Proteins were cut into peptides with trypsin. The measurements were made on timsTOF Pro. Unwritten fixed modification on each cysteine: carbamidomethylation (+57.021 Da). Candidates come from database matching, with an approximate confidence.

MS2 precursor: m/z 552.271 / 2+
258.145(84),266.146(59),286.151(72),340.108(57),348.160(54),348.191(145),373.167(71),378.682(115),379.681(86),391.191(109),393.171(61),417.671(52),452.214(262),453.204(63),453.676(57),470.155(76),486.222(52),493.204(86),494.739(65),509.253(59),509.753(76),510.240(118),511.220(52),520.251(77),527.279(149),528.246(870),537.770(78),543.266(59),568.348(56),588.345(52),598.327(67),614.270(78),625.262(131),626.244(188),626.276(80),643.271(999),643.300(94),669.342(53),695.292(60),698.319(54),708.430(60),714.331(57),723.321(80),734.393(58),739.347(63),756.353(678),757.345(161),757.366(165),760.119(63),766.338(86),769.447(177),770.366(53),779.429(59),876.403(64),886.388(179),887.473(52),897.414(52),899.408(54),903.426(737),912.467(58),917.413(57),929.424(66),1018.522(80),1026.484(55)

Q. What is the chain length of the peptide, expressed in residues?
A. Peptide length = 9 residues.

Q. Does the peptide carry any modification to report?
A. No modifications to list.

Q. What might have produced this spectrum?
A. SLFLDHSER, 0.99

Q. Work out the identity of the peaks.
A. 286.15 y_2-H2O, 348.19 b_3, 378.68 y_6^2, 391.19 y_3, 452.21 y_7^2, 453.20 LDHS internal, 510.24 y_4-H2O, 511.22 y_4-NH3, 528.25 y_4, 543.27 precursor-H2O^2, 625.26 y_5-H2O, 626.24 y_5-NH3, 643.27 y_5, 756.35 y_6, 886.39 y_7-NH3, 903.43 y_7, 929.42 b_8

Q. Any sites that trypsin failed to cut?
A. Missed cleavages: none.

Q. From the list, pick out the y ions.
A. y3, y4, y5, y6 and y7.